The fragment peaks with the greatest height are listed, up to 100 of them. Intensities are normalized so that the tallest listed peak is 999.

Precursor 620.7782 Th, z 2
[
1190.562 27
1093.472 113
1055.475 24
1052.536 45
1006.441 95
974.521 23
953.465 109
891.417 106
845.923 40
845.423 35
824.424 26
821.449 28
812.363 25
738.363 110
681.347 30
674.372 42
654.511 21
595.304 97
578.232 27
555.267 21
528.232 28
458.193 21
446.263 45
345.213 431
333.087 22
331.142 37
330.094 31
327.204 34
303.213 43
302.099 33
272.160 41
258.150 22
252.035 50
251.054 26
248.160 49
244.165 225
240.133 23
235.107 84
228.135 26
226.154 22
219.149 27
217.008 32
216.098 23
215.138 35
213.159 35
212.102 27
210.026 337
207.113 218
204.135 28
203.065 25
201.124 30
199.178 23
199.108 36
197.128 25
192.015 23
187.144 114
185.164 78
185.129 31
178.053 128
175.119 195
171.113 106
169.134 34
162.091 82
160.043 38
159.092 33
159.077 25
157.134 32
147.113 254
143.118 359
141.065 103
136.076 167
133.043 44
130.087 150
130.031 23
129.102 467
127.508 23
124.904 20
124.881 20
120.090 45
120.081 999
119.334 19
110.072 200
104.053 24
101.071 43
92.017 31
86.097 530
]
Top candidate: FSDGC[Carbamidomethyl]DLTPTK
Confidence: 0.99
Modified residues: carbamidomethylation on C5 | Elemental formula: C52H81N13O20S | Bond coverage: 8 of 10 | Precursor neutral mass: 1239.542 Da
Labelled peaks:
m/z 86.097: L/I immonium
m/z 120.081: F immonium
m/z 129.102: y1-H2O
m/z 130.087: y1-NH3
m/z 133.043: C(cam) immonium
m/z 147.113: y1
m/z 171.113: internal-TP-CO
m/z 187.144: internal-LT-CO
m/z 197.128: internal-LT-H2O
m/z 199.108: internal-TP
m/z 203.065: internal-SD
m/z 207.113: a2
m/z 215.138: internal-LT
m/z 235.107: b2
m/z 248.160: y2
m/z 327.204: y3-H2O
m/z 333.087: internal-DGC[Carbamidomethyl]
m/z 345.213: y3
m/z 446.263: y4
m/z 674.372: y6
m/z 891.417: y8
m/z 1006.441: y9
m/z 1093.472: y10

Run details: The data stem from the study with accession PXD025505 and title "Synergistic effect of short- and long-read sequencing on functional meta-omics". Conditions of this sample: organism: human gut metagenome; material: feces; clinical group: healthy; extract: protein fraction from sequential DNA/RNA/protein extraction, in-gel tryptic digest. Proteolysis was carried out with trypsin. The experiment used Q Exactive HF as its mass spectrometer.